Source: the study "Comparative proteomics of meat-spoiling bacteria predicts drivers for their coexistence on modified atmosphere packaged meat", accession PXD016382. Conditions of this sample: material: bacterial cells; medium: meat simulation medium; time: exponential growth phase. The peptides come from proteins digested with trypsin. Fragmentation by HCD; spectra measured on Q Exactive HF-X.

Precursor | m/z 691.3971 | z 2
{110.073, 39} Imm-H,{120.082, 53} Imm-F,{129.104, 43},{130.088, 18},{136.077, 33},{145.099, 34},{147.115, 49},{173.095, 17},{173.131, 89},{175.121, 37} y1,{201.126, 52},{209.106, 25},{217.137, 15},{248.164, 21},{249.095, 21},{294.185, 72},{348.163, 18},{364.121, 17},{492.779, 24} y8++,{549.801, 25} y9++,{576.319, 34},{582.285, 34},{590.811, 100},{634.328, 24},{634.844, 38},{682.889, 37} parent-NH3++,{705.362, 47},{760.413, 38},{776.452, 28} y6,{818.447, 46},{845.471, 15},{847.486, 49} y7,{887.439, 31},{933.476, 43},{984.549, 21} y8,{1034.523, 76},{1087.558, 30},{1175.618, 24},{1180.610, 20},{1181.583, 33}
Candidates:
#1 IGINHANFLINR (very strong)
Precursor mass error: +12.3 ppm | Neutral mass: 1380.780 Da | Residues the ladder does not order: I1-I3, N7-N11
Likely also present: SLM[Oxidation]TDLENSSLR (2+), giving 201.126: b2, 348.163: b3, 576.319: y5, 705.362: y6, 818.447: y7, 933.476: y8, 1034.523: y9